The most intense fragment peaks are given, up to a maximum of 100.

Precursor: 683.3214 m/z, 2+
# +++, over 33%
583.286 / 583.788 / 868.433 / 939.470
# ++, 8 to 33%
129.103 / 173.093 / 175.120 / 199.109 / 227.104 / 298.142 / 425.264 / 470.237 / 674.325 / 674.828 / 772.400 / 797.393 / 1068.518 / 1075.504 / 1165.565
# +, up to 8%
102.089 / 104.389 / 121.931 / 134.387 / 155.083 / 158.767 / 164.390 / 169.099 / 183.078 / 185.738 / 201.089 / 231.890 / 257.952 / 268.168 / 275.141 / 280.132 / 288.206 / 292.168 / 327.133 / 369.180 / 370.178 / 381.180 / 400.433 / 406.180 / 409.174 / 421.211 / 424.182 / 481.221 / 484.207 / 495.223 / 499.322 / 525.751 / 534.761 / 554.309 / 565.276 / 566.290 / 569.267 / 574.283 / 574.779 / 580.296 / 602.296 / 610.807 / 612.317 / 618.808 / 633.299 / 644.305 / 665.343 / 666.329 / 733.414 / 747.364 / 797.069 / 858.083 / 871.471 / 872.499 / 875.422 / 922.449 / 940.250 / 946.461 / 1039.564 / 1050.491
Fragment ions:
175.12: y1 +R
288.21: y2 +L
425.26: y3 +H
554.31: y4 +E
797.39: y6 +DQ
868.43: y7 +A
939.47: y8 +A
470.24: y8^2+
1068.52: y9 +E
534.76: y9^2+
1165.57: y10 +P
583.29: y10^2+
618.81: y11^2+ +A
201.09: b2 +EA
298.14: b3 +P
569.27: b6 +EAA
665.34: y5-NH3
922.45: y8-NH3
1050.49: y9-H2O
525.75: y9-H2O^2+
574.28: y10-H2O^2+
574.78: y10-NH3^2+
183.08: b2-H2O
280.13: b3-H2O
409.17: b4-H2O
173.09: a2
674.33: precursor-H2O^2+
169.10: internal AP
199.11: internal PE-CO
227.10: internal PE
369.18: internal APEA
484.21: internal PEAAD
583.79: y10^2+ isotope
674.83: precursor-H2O^2+ isotope
Best hit: EAPEAADQEHLR [high, 90%]
Elemental formula: C56H88N18O22
Error: -2.8 ppm
Cleavages seen: 10 of 11
Observed mass: 1364.628 Da
Order not shown by the fragments: D7-Q8

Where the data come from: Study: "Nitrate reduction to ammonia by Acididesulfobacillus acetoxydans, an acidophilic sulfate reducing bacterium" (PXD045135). The sample was prepared from Acididesulfobacillus acetoxydans. Proteins were cut into peptides with trypsin. The mass spectrometer used was Orbitrap Exploris 480, with HCD as the fragmentation method.